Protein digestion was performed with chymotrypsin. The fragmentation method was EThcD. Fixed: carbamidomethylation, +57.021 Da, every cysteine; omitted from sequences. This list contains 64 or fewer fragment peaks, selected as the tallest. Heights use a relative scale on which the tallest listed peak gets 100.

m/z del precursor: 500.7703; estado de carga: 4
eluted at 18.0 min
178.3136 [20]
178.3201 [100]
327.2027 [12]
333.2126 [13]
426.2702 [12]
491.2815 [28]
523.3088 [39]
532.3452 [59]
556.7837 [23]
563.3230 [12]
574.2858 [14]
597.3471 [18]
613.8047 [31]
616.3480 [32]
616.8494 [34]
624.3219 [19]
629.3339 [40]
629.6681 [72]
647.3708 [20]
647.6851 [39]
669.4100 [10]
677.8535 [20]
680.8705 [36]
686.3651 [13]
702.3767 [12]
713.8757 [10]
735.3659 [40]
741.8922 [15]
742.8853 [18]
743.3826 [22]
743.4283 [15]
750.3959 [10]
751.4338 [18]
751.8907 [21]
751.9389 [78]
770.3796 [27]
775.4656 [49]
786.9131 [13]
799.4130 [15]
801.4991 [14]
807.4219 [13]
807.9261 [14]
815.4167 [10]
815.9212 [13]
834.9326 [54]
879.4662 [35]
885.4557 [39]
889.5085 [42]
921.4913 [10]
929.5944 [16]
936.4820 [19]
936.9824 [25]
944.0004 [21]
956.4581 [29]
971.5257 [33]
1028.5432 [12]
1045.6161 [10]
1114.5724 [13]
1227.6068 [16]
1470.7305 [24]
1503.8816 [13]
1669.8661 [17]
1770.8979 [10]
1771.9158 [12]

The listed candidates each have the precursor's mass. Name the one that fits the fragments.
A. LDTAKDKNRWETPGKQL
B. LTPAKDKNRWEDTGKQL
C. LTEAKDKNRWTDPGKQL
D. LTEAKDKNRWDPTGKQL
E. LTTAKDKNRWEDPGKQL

Candidate E. Matching b, y, c and z ions: 8 for A, 8 for B, 9 for C, 8 for D and 26 for E.

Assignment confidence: high
Peak annotations:
| m/z | ion |
|---|---|
| 743.3826 | y12++ |
| 807.4219 | y13++ |
| 629.6681 | y16+++ |
| 770.3796 | z7 |
| 956.4581 | z8 |
| 556.7837 | z9++ |
| 613.8047 | z10++ |
| 677.8535 | z11++ |
| 735.3659 | z12++ |
| 799.4130 | z13++ |
| 834.9326 | z14++ |
| 885.4557 | z15++ |
| 624.3219 | z16+++ |
| 333.2126 | c3 |
| 532.3452 | c5 |
| 647.3708 | c6 |
| 775.4656 | c7 |
| 889.5085 | c8 |
| 1045.6161 | c9 |
| 523.3088 | c9++ |
| 616.3480 | c10++ |
| 680.8705 | c11++ |
| 786.9131 | c13++ |
| 815.4167 | c14++ |
| 879.4662 | c15++ |
| 629.3339 | c16+++ |
| 1227.6068 | z10+H |
| 1470.7305 | z12+H |
| 1669.8661 | z14+H |
| 616.8494 | c10++ iso1 |
| 807.9261 | y13++ iso1 |
| 815.9212 | c14++ iso1 |